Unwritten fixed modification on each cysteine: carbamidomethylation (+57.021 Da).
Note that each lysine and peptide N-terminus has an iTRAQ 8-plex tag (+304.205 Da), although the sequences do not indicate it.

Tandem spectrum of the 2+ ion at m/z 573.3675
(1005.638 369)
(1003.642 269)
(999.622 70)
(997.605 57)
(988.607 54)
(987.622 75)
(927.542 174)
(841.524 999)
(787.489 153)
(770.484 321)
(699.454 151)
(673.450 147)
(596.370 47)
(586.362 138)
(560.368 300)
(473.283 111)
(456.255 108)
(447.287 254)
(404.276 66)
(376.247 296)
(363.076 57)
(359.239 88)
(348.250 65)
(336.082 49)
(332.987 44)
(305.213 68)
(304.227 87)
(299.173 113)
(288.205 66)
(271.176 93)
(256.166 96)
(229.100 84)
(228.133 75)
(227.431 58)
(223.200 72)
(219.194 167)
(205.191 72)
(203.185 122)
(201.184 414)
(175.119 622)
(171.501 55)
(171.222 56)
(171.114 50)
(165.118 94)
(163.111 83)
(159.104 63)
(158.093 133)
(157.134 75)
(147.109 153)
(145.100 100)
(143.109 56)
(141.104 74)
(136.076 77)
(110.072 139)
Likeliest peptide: AALLNAIR
Reliability: 0.99
Lower-ranked matches: -
Modified residues: only the fixed ones
Elemental formula: C44[13C]7H92N15[15N]O13
Intensity explained: 40%
Backbone bonds with an ion: 7 of 7
Order not shown by the fragments: none
Ions assigned: 158.093 [y1-NH3], 175.119 [y1], 228.133 [int(LN)], 271.176 [y2-NH3], 288.205 [y2], 305.213 [intact tag], 348.250 [a1], 359.239 [y3], 376.247 [b1], 447.287 [b2], 456.255 [y4-NH3], 473.283 [y4], 560.368 [b3], 586.362 [y5], 673.450 [b4], 699.454 [y6], 770.484 [y7], 787.489 [b5]

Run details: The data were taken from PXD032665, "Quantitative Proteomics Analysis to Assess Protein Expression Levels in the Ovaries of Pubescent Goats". The analysed material came from Capra hircus. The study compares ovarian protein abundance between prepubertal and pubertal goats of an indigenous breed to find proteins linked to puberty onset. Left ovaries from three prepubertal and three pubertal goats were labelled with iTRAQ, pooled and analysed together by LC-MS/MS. Recorded for this sample: strain: Anhui white goat; material: ovary; itraq mix: prepubertal and pubertal ovaries. Proteins were subjected to digestion with trypsin. Acquisition instrument: Q Exactive HF.